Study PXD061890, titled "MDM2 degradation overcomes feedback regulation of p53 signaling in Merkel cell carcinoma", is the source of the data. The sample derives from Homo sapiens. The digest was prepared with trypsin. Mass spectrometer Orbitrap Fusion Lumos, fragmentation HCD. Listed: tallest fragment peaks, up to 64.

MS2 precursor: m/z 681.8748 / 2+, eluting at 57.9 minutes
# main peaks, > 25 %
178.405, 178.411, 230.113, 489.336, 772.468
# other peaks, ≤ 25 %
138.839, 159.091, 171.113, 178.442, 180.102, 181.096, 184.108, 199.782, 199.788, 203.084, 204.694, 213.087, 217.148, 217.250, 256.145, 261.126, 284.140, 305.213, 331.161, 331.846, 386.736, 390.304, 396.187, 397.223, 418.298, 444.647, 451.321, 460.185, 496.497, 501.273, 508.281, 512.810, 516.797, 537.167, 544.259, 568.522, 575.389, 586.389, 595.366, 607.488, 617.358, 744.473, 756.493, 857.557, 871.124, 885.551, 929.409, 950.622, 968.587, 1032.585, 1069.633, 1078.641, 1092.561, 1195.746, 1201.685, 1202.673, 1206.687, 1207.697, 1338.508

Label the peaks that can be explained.
  159.091 imm. W
  213.087 y(2)-NH3
  230.113 y(2)
  256.145 internal PW-CO
  261.126 internal IM(ox)
  284.140 internal PW
  305.213 cleaved tag
  331.161 y(3)
  390.304 a(1)
  397.223 internal PWI
  418.298 b(1)
  460.185 y(4)-H2O
  489.336 b(2)
  544.259 internal PWIM(ox)
  586.389 b(3)
  744.473 a(4)
  772.468 b(4)
  857.557 a(5)
  885.551 b(5)
  968.587 b(6)-CH4SO
  1032.585 b(6)
  1069.633 b(7)-CH4SO

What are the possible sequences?
(tmtpro)-IAPWIM(ox)TPN 0.99

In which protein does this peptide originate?
Protein-arginine deiminase type-2 (PADI2, Q9Y2J8), residues 294 to 302.

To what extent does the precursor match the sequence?
The calculated m/z comes out at 681.8742, for an error of +0.9 ppm.

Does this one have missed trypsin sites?
The peptide contains none.

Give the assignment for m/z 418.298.
At m/z 418.298: b(1), corresponding to the first residue (I), charge 1+.